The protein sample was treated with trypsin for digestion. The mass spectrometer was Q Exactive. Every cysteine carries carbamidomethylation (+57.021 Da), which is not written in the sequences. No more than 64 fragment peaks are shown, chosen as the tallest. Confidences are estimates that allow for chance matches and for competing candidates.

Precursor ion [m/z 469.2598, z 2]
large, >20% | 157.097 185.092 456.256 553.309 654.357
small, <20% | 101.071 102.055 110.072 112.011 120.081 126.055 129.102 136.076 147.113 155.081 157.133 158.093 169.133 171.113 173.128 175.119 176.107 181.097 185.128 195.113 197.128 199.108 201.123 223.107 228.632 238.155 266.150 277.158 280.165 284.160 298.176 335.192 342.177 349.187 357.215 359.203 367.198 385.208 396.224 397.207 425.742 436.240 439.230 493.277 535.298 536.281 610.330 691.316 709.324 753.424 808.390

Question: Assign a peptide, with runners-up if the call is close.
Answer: SPVTPPPSR
Assignment confidence: near certain

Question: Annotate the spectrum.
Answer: {"175.12": "y1", "359.20": "y3", "456.26": "y4", "228.63": "y4^2+", "553.31": "y5", "277.16": "y5^2+", "654.36": "y6", "753.42": "y7", "425.74": "y8^2+", "185.09": "b2", "284.16": "b3", "385.21": "b4", "158.09": "y1-17", "342.18": "y3-17", "439.23": "y4-17", "535.30": "y5-18", "536.28": "y5-17", "266.15": "b3-18", "367.20": "b4-18", "157.10": "a2", "357.22": "a4", "169.13": "int PV-28", "171.11": "int TP-28", "173.13": "int VT-28", "181.10": "int TP-18", "195.11": "int PP", "197.13": "int PV", "199.11": "int TP", "201.12": "int VT", "280.17": "int PVT-18", "298.18": "int PVT"}

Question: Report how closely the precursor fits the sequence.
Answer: The error is +2.3 ppm, given a calculated m/z of 469.2587.

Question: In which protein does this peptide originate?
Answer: N-acetylmuramoyl-L-alanine amidase (Synpcc7942_2360, Q31KM9), residues 143 to 151; number of other genes with the same peptide: 1.